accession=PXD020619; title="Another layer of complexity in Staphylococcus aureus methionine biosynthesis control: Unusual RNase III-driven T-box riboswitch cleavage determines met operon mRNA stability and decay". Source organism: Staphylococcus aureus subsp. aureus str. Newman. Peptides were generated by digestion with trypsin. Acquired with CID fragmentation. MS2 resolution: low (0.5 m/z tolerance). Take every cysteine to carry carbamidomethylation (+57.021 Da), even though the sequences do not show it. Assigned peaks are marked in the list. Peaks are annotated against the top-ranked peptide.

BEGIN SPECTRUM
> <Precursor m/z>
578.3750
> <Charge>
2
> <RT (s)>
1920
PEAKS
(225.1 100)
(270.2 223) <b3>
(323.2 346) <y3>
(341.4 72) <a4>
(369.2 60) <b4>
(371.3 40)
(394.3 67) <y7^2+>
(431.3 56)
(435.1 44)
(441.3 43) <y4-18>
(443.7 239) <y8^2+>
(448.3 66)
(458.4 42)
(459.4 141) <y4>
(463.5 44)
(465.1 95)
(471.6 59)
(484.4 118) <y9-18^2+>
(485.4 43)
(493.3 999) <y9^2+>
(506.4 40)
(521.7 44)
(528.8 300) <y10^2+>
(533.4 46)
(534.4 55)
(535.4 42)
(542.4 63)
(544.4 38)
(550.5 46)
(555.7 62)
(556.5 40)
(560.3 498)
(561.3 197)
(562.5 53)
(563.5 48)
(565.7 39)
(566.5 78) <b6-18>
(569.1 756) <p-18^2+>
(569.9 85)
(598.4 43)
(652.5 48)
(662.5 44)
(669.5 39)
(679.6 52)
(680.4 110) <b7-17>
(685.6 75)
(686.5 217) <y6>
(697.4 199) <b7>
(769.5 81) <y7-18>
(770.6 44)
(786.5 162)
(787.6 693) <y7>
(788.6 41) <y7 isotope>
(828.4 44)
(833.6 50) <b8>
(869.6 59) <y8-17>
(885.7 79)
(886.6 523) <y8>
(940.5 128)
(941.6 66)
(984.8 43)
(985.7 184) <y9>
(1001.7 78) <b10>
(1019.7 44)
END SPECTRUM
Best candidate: VAVVTNLK[Label:13C(6)15N(2)]PAK[Label:13C(6)15N(2)]
Match confidence: 99%
Other contenders: none
Modified residues: a heavy SILAC label on K8 and a heavy SILAC label on K11; Calculated monoisotopic mass: 1154.7358 Da; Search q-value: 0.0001; Protein match: Methionine--tRNA ligase (metG, P67578); Protein positions: 612-622; Observed mass: 1154.735 Da; Residues whose order the peaks leave open: N6-L7, P9-A10